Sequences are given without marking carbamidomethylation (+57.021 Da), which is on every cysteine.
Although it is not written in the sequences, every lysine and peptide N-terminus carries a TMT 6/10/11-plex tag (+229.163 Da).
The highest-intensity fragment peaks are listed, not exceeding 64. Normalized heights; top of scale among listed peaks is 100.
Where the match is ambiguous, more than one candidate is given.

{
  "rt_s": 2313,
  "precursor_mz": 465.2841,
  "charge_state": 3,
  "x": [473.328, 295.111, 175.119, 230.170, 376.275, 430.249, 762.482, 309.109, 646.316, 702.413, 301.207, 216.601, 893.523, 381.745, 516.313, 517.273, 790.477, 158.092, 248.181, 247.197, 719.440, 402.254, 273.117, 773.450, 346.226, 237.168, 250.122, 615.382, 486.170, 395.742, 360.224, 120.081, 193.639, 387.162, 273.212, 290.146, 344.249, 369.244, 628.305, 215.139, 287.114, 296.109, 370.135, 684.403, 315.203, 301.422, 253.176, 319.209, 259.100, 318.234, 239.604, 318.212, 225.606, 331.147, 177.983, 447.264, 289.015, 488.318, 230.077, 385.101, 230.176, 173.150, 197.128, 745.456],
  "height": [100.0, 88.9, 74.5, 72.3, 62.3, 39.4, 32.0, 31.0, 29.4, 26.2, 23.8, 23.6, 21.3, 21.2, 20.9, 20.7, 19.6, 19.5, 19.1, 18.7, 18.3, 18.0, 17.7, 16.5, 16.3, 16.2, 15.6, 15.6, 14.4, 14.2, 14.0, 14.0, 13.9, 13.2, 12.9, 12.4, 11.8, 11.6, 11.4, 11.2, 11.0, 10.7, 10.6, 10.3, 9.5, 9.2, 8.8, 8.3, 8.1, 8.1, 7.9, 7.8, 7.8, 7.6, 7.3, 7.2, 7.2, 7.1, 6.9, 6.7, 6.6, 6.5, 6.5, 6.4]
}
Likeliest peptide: RFVSAMPK (confident)
Modifications: only the fixed ones
Formula: C58[13C]8H110N14[15N]2O14S
Monoisotopic mass: 1392.8317 Da
Precursor mass error: -0.9 ppm
Share of listed intensity explained: 37%
Backbone bonds with an ion: 5 of 7
Protein: GTPase-activating protein and VPS9 domain-containing protein 1 (Gapvd1, Q6PAR5)
Measured neutral mass: 1392.830 Da
Order not fixed by the main ion series: F2-S4
Ion assignments: 120.081 -> Imm-F, 193.639 -> b1++, 230.170 -> intact tag, 237.168 -> y2++, 360.224 -> b4++, 376.275 -> y1+, 395.742 -> b5++, 473.328 -> y2+, 516.313 -> b2-NH3+, 615.382 -> b3-NH3+, 702.413 -> b4-NH3+, 719.440 -> b4+, 762.482 -> a5+, 773.450 -> b5-NH3+, 790.477 -> b5+

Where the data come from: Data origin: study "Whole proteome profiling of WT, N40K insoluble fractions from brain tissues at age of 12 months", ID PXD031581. Taxon: Mus musculus. Proteins were proteolysed with trypsin. Instrument: Q Exactive HF; fragmentation: HCD.